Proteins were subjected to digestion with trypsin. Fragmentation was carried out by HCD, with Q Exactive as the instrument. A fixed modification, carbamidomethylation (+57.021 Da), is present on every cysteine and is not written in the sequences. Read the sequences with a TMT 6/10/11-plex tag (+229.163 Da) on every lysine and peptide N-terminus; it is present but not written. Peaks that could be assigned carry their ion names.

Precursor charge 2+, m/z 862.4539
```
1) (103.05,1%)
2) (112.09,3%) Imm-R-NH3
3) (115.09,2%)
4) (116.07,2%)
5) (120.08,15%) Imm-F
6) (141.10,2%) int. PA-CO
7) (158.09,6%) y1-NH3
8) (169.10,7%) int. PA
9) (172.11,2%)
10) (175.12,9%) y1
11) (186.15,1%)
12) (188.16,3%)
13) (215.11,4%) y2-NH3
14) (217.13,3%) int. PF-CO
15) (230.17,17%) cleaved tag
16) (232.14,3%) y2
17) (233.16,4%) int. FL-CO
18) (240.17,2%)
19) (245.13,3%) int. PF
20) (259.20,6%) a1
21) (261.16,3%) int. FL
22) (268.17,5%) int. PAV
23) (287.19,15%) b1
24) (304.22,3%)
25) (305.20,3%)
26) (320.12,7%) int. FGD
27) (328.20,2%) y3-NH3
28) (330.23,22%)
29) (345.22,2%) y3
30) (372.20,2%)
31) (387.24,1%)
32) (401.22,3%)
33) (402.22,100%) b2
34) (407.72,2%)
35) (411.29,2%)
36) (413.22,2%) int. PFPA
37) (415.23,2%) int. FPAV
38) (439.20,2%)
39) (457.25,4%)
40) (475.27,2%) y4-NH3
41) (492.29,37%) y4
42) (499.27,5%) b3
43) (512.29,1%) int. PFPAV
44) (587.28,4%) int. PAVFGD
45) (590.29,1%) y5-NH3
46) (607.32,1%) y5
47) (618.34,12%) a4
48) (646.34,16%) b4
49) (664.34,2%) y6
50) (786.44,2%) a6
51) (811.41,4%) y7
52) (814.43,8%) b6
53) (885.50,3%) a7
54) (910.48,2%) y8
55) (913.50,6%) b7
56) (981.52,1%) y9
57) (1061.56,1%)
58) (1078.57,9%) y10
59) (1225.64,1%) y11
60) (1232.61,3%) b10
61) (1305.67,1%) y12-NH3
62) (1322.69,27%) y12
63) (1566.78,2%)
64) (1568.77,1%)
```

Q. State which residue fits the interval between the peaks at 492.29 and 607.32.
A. Taking the difference yields 115.03, in agreement with aspartate (D), residue mass 115.03.

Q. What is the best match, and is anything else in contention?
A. GDPFPAVFGDFLGR
Est. probability: 0.99

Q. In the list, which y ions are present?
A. y1, y2, y3, y4, y5, y6, y7, y8, y9, y10, y11 and y12.